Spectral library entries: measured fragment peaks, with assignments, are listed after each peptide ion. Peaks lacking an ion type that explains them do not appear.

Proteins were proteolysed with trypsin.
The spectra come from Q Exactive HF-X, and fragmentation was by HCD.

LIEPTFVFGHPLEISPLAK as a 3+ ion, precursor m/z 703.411
102.057 -- 3.8 (E immonium) | 110.073 -- 3.4 (H immonium)
120.083 -- 17.1 (F immonium) | 129.104 -- 13.1 (y1-H2O)
130.088 -- 5.7 (y1-NH3) | 147.115 -- 9.7 (y1)
171.115 -- 8.9 (int. PT-CO) | 181.100 -- 4.3 (int. PT-H2O)
183.152 -- 3.0 (int. PL-CO) | 199.110 -- 5.8 (int. PT)
199.183 -- 100.0 (a2) | 200.144 -- 3.1 (y2-H2O)
201.126 -- 6.0 (y2-NH3) | 211.147 -- 4.0 (int. PL)
215.142 -- 6.5 (int. IE-CO) | 218.154 -- 9.3 (y2)
227.179 -- 54.3 (b2) | 243.138 -- 8.2 (int. IE)
282.185 -- 2.5 (int. PLA) | 328.168 -- 2.9 (int. PTF-H2O)
342.161 -- 6.3 (int. FGH) | 346.181 -- 5.8 (int. PTF)
356.223 -- 9.4 (b3) | 428.293 -- 17.4 (y4)
445.248 -- 4.4 (int. PTFV) | 484.302 -- 3.7 (y9²⁺)
515.327 -- 8.0 (y5) | 552.832 -- 4.2 (y10²⁺)
581.346 -- 3.2 (y11²⁺) | 585.005 -- 10.7 (y16³⁺)
654.876 -- 16.8 (y12²⁺) | 757.452 -- 5.0 (y7)
777.953 -- 11.5 (y14²⁺) | 828.470 -- 8.1 (y15²⁺)
876.999 -- 33.4 (y16²⁺) | 932.527 -- 13.3 (y17-H2O²⁺)
933.015 -- 14.9 (y17-NH3²⁺) | 941.529 -- 11.4 (y17²⁺)
967.596 -- 34.6 (y9) | 1104.653 -- 4.7 (y10)
1161.679 -- 9.7 (y11) | 1308.755 -- 10.3 (y12)
1407.808 -- 2.5 (y13)
ID confidence: confident

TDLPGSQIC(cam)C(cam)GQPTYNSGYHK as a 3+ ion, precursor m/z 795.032
101.073 -- 8.0 (Q immonium) | 110.073 -- 5.1 (H immonium)
129.104 -- 8.1 (y1-H2O) | 133.045 -- 7.7 (C(cam) immonium)
147.115 -- 10.4 (y1) | 189.090 -- 15.0 (a2)
217.085 -- 88.1 (b2) | 284.176 -- 12.2 (y2)
302.175 -- 6.1 (a3) | 330.170 -- 23.9 (b3)
346.123 -- 9.1 (int. C(cam)GQ) | 370.177 -- 16.7 (int. PGSQ)
466.239 -- 4.2 (b5-H2O) | 483.263 -- 28.0 (int. PGSQI)
504.266 -- 7.1 (y4) | 506.159 -- 12.9 (int. C(cam)C(cam)GQ)
524.754 -- 5.2 (y9-H2O²⁺) | 533.759 -- 37.7 (y9²⁺)
591.299 -- 37.1 (y5) | 643.296 -- 10.4 (int. PGSQIC(cam))
685.305 -- 10.7 (y18³⁺) | 705.341 -- 13.5 (y6)
868.405 -- 16.0 (y7) | 969.453 -- 8.5 (y8)
978.936 -- 7.7 (y17²⁺) | 1018.954 -- 14.6 (y18-NH3²⁺)
1027.460 -- 100.0 (y18²⁺) | 1048.492 -- 7.6 (y9-H2O)
1066.510 -- 82.2 (y9) | 1084.002 -- 5.0 (y19²⁺)
1251.594 -- 7.6 (y11) | 1411.612 -- 4.3 (y12)
1571.651 -- 5.3 (y13)
ID confidence: confident